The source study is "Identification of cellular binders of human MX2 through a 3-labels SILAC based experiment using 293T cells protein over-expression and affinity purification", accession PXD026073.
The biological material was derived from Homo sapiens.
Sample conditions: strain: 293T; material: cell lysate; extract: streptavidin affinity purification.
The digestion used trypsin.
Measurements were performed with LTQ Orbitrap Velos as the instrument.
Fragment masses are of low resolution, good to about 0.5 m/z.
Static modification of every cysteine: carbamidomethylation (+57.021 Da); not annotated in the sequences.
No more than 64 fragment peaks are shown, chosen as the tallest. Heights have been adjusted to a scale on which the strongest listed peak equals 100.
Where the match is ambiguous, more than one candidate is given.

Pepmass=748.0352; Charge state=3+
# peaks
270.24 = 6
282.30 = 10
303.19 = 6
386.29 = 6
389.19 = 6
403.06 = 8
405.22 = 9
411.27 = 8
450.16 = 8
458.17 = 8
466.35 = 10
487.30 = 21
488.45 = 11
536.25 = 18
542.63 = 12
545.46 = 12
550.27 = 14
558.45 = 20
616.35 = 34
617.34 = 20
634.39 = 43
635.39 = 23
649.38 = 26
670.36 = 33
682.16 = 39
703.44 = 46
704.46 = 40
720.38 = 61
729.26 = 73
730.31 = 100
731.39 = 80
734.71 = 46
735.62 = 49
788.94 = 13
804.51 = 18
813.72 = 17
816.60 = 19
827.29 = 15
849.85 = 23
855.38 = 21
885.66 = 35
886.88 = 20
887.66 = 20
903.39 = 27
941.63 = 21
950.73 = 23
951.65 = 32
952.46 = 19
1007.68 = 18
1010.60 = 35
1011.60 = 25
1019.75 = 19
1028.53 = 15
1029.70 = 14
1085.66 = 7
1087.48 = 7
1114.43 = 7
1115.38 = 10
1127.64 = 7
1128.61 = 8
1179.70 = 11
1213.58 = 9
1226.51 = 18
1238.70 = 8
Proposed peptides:
#1 CRGQQEIQDQ[Ammonia-loss]LSLSEALQR 0.25
#2 CRGQ[Ammonia-loss]QEIQDQLSLSEALQR 0.05
#3 CRGQQ[Ammonia-loss]EIQDQLSLSEALQR 0.05
Ion assignments (top candidate): {"y2": 303.19, "y4": 487.30, "b9++": 558.45, "y5": 616.35, "b11++": 670.36, "y6": 703.44, "y7": 816.60, "b7-NH3": 855.38, "y8": 903.39, "a9": 1087.48, "b9": 1115.38, "y10": 1127.64, "b10": 1226.51}